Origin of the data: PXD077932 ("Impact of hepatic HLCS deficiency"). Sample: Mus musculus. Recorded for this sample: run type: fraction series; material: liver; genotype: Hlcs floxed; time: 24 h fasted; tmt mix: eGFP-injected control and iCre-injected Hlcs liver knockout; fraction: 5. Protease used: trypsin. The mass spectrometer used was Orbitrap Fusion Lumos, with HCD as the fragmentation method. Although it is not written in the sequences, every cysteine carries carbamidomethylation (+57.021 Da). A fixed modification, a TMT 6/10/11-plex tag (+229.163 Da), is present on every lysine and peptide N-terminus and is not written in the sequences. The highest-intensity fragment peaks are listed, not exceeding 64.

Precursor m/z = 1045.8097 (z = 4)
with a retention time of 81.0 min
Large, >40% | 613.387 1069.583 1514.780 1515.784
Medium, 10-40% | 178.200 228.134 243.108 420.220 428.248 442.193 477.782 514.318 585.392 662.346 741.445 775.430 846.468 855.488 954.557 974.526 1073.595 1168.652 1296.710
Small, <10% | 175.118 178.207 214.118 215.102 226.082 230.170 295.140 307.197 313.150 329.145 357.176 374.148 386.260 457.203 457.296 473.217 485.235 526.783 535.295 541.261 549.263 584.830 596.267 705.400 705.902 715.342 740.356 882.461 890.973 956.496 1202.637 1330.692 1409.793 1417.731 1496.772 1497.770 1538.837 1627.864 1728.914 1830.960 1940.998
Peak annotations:
y1	175.118
y4	420.220
y5	549.263
y6	662.346
y7	775.430
y8	846.468
y9	974.526
y10	1073.595
y11	1202.637
y12	1330.692
y13	1417.731
y14	1514.780
y15	1627.864
y16	1728.914
b2	386.260
b3	457.296
b4	514.318
b5	613.387
b6	741.445
b7	855.488
b8	954.557
b9	1069.583
b10	1168.652
b11	1296.710
b12	1409.793
b13	1538.837
y14-H2O	1496.772
y18-NH3	1940.998
a5	585.392
internal-NV	214.118
internal-VD	215.102
internal-VQ	228.134
internal-QN	243.108
internal-PSQ-H2O	295.140
internal-PSQ	313.150
internal-NVD	329.145
internal-LEN	357.176
internal-NQM	374.148
internal-PSQE	442.193
internal-QNVD	457.203
internal-NQMV	473.217
internal-QLEN	485.235
internal-PSQEV	541.261
tag ion	230.170
y14 M+1	1515.784
Best hit: GVAGVQNVDVQLENQMVLVQTTLPSQEVQALLESTGR (secure)
Mods: only the fixed ones; Formula: C176[13C]4H304N49[15N]O61S; Precursor error: +1.2 ppm; Bond coverage: 26 of 36; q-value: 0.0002